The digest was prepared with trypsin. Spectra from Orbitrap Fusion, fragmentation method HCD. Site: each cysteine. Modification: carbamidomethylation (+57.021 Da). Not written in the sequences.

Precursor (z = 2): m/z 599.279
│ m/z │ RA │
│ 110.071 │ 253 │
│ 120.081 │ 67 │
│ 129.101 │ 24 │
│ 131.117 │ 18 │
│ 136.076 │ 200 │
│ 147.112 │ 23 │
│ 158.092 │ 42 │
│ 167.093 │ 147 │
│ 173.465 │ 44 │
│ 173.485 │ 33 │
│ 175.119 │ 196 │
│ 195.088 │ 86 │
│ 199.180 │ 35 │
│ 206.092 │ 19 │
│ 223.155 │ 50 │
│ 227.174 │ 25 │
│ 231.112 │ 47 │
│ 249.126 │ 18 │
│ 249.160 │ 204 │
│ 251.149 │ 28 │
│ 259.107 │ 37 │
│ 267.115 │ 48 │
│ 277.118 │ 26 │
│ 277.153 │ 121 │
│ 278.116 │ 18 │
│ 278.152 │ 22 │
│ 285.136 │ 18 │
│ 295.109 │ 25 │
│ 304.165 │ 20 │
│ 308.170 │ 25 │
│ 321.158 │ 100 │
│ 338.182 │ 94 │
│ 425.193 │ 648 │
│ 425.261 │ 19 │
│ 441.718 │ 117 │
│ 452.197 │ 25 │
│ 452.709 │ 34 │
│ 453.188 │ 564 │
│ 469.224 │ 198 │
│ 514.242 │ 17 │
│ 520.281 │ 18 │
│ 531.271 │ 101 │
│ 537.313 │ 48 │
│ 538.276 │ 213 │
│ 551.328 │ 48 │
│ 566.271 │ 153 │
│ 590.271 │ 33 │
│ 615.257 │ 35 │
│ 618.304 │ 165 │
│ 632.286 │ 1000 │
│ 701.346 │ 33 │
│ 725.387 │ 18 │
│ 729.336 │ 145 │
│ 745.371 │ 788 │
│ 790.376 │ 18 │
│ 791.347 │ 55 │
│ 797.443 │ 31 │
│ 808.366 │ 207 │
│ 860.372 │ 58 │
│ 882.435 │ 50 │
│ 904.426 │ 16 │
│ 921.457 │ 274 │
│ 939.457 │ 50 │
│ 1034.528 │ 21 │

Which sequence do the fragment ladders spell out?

For precursor m/z 599.279 and charge 2+: neutral mass 1196.543 Da.

y series, reading in from the C-terminus, initial value water plus a proton (19.018):
y1 175.119: +156.101 = R
y2 338.182: +163.063 = Y
y3 469.224: +131.042 = M
y4 632.286: +163.062 = Y
y5 745.371: +113.085 = L/I
y6 882.435: +137.064 = H
y7 939.457: +57.022 = G
From the end of the y ladder to the whole peptide (MH+): 258.09 = a gap consistent with E + E

Reading from the N-terminal end, the b series starts at a proton (1.007):
b2 259.107: +258.100 = a gap consistent with E + E
b4 453.188: +194.081 = a gap that may be G + H (this step gives no order)
b5 566.271: +113.083 = L/I
b6 729.336: +163.065 = Y
b7 860.372: +131.036 = M
Last b -> MH+ - H2O (whole peptide): 319.17 = a gap that may be R + Y (this step gives no order)

The steps fix [gap 258.100]GHLYMYR, where a mass stands for residues that they leave open. L stands for leucine or isoleucine, which have the same mass.

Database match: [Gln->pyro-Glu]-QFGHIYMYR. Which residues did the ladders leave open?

The gap of 258.100 is [Gln->pyro-Glu]-QF, calculated 258.100.
The peptide's calculated mass is 1196.544 Da.

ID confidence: 99%
Interpreted peaks: 110.071 -> immonium H | 120.081 -> immonium F | 136.076 -> immonium Y | 158.092 -> y1-NH3 | 167.093 -> int. GH-CO | 175.119 -> y1 | 195.088 -> int. GH | 223.155 -> int. HI-CO | 231.112 -> a2 | 249.160 -> int. IY-CO | 251.149 -> int. HI | 259.107 -> b2 | 267.115 -> int. YM-CO | 277.153 -> int. IY | 295.109 -> int. YM | 308.170 -> int. GHI | 321.158 -> y2-NH3 | 338.182 -> y2 | 425.193 -> a4 | 441.718 -> y6(2+) | 452.197 -> y3-NH3 | 453.188 -> b4 | 469.224 -> y3 | 538.276 -> a5 | 566.271 -> b5 | 590.271 -> precursor-H2O(2+) | 615.257 -> y4-NH3 | 632.286 -> y4 | 729.336 -> b6 | 745.371 -> y5 | 860.372 -> b7 | 882.435 -> y6 | 939.457 -> y7